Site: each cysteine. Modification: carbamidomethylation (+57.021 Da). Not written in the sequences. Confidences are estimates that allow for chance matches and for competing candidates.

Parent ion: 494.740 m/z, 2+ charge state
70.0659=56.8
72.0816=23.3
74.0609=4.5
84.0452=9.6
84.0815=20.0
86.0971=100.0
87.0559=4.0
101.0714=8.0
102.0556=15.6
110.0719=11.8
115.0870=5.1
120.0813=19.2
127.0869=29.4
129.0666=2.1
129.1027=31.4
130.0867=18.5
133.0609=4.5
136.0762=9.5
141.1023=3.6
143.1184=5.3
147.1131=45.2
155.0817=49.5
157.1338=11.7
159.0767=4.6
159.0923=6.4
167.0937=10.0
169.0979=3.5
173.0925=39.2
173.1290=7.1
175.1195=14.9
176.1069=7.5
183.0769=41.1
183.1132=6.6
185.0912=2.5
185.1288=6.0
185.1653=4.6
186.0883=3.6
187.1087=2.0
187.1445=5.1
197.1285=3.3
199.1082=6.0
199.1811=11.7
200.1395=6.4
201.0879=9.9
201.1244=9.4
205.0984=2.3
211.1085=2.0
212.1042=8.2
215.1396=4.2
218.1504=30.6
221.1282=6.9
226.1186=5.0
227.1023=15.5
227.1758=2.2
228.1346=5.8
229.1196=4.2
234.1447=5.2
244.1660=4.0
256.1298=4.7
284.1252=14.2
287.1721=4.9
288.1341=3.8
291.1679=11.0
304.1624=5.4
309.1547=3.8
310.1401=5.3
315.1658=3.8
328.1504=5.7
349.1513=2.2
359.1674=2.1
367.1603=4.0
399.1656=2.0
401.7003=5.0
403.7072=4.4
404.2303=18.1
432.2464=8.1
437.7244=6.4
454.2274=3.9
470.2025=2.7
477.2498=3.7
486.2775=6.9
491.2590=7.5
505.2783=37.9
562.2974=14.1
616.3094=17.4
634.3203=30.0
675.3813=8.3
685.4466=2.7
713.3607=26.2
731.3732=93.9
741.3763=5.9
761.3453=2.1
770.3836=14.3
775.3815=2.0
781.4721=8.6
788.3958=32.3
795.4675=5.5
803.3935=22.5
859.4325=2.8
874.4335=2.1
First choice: EAGPETWAK
Confidence: confident, 99%
Mods: none
Matched intensity: 61%
Cleavages seen: 8 of 8
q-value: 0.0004
Protein: Amidohydrolase-related domain-containing protein (SMACR_03114, A0A8S9A0P8)
Protein positions: 131-139
Taxon: Sordaria macrospora
Stretches of unproven order: none
Peak assignments: 70.0659 [imm. P] | 74.0609 [imm. T] | 84.0452 [imm. E-H2O] | 84.0815 [imm. K-NH3] | 101.0714 [internal AG-CO] | 102.0556 [a_1] | 127.0869 [internal GP-CO] | 129.0666 [internal AG] | 129.1027 [y_1-H2O] | 130.0867 [y_1-NH3] | 147.1131 [y_1] | 155.0817 [internal GP] | 159.0923 [imm. W] | 173.0925 [a_2] | 183.0769 [b_2-H2O] | 199.1082 [internal PE-CO] | 200.1395 [y_2-H2O] | 201.0879 [b_2] | 201.1244 [y_2-NH3] | 218.1504 [y_2] | 226.1186 [internal AGP] | 227.1023 [internal PE] | 284.1252 [internal GPE] | 288.1341 [internal TW] | 309.1547 [y_5-NH3²⁺] | 310.1401 [internal PET-H2O] | 328.1504 [internal PET] | 404.2303 [y_3] | 505.2783 [y_4] | 616.3094 [y_5-H2O] | 634.3203 [y_5] | 713.3607 [y_6-H2O] | 731.3732 [y_6] | 770.3836 [y_7-H2O] | 788.3958 [y_7] | 859.4325 [y_8]

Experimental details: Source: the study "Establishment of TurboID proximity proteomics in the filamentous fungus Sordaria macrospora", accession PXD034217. Sample origin: Sordaria macrospora. Recorded for this sample: material: mycelium; medium: Sordaria Westergaard's medium with 50 nM biotin and 40 mg/L arginine; time: 4 days growth; treatment: biotin boost 10 µM, 30 min; extract: biotin affinity purification (Strep-Tactin). Proteolysis was carried out with trypsin. Acquisition instrument: Q Exactive HF. The peak lists were processed by MaxQuant, which moves fragments of known charge to their 1+ m/z.